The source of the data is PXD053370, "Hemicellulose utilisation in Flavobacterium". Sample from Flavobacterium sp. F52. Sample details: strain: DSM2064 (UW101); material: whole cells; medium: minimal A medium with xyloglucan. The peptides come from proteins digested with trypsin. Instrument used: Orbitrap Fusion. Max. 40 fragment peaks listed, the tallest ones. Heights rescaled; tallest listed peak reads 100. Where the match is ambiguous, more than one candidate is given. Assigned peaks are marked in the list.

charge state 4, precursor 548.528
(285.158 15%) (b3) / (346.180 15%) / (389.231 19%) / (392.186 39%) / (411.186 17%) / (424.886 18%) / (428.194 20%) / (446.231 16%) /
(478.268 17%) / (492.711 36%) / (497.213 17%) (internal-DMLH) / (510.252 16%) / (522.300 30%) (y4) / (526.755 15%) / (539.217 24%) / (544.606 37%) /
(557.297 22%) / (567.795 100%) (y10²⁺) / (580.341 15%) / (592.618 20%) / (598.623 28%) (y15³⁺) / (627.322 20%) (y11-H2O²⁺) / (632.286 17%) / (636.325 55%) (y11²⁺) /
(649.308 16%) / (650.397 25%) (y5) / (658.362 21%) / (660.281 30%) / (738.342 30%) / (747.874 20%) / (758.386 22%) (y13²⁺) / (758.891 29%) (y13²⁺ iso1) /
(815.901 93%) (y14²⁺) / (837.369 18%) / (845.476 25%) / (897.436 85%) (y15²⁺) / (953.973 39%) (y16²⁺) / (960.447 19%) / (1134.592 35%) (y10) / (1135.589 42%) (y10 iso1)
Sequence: VANLYDMLHPNASDKFTVR [0.90]
PTMs: none; Backbone bonds with an ion: 8 of 18; Measured neutral mass: 2190.083 Da